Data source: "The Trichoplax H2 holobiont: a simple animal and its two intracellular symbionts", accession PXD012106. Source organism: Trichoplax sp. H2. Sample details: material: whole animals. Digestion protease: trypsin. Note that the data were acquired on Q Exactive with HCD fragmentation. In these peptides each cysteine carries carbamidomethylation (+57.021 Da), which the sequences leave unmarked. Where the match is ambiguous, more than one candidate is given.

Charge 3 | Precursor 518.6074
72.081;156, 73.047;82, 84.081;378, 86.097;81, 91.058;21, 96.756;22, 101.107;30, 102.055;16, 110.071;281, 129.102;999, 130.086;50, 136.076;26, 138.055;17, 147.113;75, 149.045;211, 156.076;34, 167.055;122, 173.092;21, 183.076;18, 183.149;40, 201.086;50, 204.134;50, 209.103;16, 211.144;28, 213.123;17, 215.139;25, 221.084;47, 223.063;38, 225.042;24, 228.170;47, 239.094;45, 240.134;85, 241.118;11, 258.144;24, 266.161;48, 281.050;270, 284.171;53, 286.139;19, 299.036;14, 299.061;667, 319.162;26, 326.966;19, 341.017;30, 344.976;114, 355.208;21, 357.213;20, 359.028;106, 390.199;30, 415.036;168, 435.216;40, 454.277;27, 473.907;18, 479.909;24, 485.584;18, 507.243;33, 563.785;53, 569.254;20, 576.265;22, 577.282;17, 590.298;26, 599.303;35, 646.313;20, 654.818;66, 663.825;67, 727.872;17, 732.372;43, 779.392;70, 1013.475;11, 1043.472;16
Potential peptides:
* VKEALGSHYDVAHK | very high
Formula: C69H108N20O21
Monoisotopic mass: 1552.7998 Da
Precursor mass error: +0.4 ppm
Matched intensity: 53%
Cleavages seen: 11 of 13
Fragment annotation: imm(V) = 72.081, imm(K-NH3) = 84.081, imm(L/I) = 86.097, imm(K) = 101.107, imm(E) = 102.055, imm(H) = 110.071, y1-H2O = 129.102, y1-NH3 = 130.086, imm(Y) = 136.076, y1 = 147.113, b2-NH3 = 211.144, b2 = 228.170, int LGS-H2O = 240.134, int LGS = 258.144, y2-H2O = 266.161, y2 = 284.171, int DVA = 286.139, y3 = 355.208, b3 = 357.213, y7^2+ = 435.216, y4 = 454.277, y13^3+ = 485.584, y9^2+ = 507.243, y10^2+ = 563.785, y11-H2O^2+ = 590.298, y11^2+ = 599.303, y12-H2O^2+ = 654.818, y12^2+ = 663.825, y13^2+ = 727.872, y6 = 732.372, y9 = 1013.475